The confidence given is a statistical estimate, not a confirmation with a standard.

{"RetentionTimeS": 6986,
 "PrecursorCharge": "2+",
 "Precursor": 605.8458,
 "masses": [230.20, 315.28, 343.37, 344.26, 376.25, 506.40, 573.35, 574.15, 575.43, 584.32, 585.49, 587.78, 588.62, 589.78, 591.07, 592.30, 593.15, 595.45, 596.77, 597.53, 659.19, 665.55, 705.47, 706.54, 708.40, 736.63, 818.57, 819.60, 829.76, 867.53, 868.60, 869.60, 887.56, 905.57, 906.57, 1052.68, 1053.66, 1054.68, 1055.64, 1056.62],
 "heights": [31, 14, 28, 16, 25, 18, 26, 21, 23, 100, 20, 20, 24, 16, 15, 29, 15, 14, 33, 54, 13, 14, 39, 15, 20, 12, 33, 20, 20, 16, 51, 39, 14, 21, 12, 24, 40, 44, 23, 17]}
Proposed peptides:
1) (tmt)-NTFLLSMR	95%
Molecular formula: C51[13C]4H92N13[15N]O14S; Intensity explained: 31%; Protein: Adenylate cyclase type 3 (ADCY3, O60266); Taxon: Homo sapiens; Measured neutral mass: 1209.677 Da
Ions assigned: y4 = 506.40, y7 = 867.53, b3 = 592.30, b4 = 705.47, b5 = 818.57, b6 = 905.57, y3-NH3 = 376.25, b3-NH3 = 575.43, b6-H2O = 887.56, parent-H2O(2+) = 596.77, b3 M+1 = 593.15, b4 M+1 = 706.54, b5 M+1 = 819.60, b6 M+1 = 906.57

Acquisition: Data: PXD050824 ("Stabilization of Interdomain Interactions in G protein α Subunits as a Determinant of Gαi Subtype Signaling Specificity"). In terms of species, the sample is from Homo sapiens. The protease used was trypsin. MS2 spectra: CID, acquired on Orbitrap Fusion. Fragment m/z values are accurate only to about 0.5.